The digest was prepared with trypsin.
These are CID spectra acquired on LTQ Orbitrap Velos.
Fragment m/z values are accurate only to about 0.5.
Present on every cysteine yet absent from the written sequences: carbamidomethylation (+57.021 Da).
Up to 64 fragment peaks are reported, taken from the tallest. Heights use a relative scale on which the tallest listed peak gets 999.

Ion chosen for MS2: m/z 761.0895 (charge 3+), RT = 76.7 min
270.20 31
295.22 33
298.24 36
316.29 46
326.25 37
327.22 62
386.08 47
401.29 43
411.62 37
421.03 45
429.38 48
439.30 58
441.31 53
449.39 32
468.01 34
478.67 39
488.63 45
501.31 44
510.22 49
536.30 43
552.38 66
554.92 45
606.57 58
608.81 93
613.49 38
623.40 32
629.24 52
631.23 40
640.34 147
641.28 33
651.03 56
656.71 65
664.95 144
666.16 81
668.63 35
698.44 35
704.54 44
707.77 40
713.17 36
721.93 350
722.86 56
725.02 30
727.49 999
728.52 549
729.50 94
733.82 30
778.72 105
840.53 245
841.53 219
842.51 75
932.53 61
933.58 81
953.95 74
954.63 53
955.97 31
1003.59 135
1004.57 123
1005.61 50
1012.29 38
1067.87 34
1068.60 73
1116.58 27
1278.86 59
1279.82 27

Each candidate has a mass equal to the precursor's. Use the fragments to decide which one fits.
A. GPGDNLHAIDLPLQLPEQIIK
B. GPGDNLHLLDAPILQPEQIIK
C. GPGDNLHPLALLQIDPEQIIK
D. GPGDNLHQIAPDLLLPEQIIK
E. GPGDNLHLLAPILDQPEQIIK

D, namely GPGDNLHQIAPDLLLPEQIIK.

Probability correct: 99%
Fragment matches:
* 327.22 = b4
* 441.31 = b5
* 536.30 = b6-18
* 640.34 = y11^2
* 664.95 = b13^2
* 727.49 = y6
* 728.52 = y6 iso1
* 840.53 = y7
* 932.53 = b9
* 1003.59 = b10
* 1278.86 = y11
* 1279.82 = y11 iso1